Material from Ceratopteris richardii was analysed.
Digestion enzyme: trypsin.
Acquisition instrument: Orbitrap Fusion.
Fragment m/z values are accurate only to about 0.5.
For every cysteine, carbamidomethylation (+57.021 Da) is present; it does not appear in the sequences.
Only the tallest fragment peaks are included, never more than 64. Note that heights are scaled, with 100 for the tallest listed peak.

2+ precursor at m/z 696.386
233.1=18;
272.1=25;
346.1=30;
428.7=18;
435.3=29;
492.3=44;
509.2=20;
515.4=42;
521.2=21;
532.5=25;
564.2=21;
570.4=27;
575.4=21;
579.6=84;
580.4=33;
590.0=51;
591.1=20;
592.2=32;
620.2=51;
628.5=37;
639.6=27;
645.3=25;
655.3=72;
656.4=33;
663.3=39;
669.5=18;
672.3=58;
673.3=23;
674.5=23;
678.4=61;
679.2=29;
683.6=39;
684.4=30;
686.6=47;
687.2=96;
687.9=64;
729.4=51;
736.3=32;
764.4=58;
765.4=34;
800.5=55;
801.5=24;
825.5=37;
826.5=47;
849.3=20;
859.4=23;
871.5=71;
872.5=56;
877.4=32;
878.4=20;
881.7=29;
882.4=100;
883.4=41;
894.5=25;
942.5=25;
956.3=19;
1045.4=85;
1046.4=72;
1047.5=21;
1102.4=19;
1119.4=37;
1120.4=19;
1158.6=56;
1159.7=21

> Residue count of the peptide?
It has 13 residues.

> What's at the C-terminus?
It is arginine (R).

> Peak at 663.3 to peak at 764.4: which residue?
The interval measures 101.1 and matches threonine (T), residue mass 101.0.

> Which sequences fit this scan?
AYSQAAATLNLLR
Confidence in the match: secure

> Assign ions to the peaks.
515.4 [y4], 521.2 [b5], 564.2 [a6], 579.6 [y11²⁺], 592.2 [b6], 628.5 [y5], 645.3 [b7-H2O], 663.3 [b7], 687.2 [prec-H2O²⁺], 729.4 [y6], 764.4 [b8], 765.4 [b8 13C], 800.5 [y7], 801.5 [y7 13C], 859.4 [b9-H2O], 871.5 [y8], 877.4 [b9], 878.4 [b9 13C], 942.5 [y9]

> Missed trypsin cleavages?
Missed sites: 0.